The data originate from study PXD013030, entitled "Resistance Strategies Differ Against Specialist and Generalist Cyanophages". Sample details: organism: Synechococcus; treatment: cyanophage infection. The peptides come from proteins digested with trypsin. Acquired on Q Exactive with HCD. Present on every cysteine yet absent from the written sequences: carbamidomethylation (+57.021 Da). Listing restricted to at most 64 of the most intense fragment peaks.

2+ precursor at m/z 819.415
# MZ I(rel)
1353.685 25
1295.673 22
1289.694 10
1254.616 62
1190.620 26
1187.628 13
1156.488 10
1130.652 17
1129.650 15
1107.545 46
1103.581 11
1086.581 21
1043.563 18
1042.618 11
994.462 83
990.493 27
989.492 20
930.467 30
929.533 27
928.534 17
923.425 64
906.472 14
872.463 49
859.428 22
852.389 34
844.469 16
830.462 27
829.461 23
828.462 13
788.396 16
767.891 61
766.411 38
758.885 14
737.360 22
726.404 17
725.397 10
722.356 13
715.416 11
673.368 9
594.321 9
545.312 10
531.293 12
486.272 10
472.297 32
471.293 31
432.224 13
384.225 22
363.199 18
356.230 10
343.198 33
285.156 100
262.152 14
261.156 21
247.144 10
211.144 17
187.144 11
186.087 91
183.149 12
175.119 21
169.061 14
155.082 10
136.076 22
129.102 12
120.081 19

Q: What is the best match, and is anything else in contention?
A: GQVVFLAADQM(+15.99)VTSR, 0.90

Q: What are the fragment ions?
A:
175.12 → y1
262.15 → y2
363.20 → y3
737.36 → y6
852.39 → y7
923.43 → y8
994.46 → y9
1107.55 → y10
1254.62 → y11
1353.69 → y12
186.09 → b2
285.16 → b3
384.23 → b4
531.29 → b5
715.42 → b7
673.37 → y6-CH4SO
859.43 → y8-CH4SO
930.47 → y9-CH4SO
1190.62 → y11-CH4SO
1289.69 → y12-CH4SO
169.06 → b2-NH3
356.23 → a4
247.14 → internal VF
120.08 → imm F

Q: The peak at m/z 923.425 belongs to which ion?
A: m/z: 923.425 | Ion: y8 | Description: the last 8 residues (ADQMVTSR), charge 1+

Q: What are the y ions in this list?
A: y1, y2, y3, y6, y7, y8, y9, y10, y11 and y12.

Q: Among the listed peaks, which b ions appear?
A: b2, b3, b4, b5 and b7.

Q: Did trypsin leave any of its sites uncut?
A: It has none.